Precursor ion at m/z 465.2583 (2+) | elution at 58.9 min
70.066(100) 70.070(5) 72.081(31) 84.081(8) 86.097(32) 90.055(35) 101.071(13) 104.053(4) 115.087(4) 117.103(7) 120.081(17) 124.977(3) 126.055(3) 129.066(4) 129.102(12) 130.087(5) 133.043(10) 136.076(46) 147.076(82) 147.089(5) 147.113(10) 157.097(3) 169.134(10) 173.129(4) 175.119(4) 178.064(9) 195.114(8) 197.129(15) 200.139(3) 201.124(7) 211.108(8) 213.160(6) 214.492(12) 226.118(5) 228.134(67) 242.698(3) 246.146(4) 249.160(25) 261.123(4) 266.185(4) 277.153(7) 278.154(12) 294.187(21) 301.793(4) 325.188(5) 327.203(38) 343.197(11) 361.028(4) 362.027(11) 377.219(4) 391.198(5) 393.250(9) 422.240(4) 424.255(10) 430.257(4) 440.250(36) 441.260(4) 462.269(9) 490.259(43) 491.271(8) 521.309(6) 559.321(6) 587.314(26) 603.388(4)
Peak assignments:
  90.06 y1 +A
  147.08 y2 +G
  246.15 y3 +V
  343.20 y4 +P
  440.25 y5 +P
  228.13 b2 +VQ
  327.20 b3 +V
  490.26 b4 +Y
  587.31 b5 +P
  129.07 y2-H2O
  325.19 y4-H2O
  211.11 b2-NH3
  200.14 a2
  462.27 a4
  559.32 a5
  129.10 int. VG-CO
  157.10 int. VG
  169.13 int. PV-CO
  195.11 int. PP
  197.13 int. PV
  261.12 int. YP
  391.20 int. QVY
  70.07 immonium P
  72.08 immonium V
  101.07 immonium Q
  136.08 immonium Y
Possible peptides:
  VQVYPPVGA (confidence 0.99)
Calculated mass: 928.5018 Da
Error: +0.2 ppm
Bonds covered: 7 of 8
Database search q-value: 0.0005
Measured neutral mass: 928.502 Da
Termini: one end was not made by the enzyme

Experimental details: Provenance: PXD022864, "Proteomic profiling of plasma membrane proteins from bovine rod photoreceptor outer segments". The study's record names Bos taurus and Mus musculus. Experimental condition: material: retina serial section; section number: 5. The peptides result from digestion with trypsin. The fragmentation method was HCD, and the measurements were made on Q Exactive HF.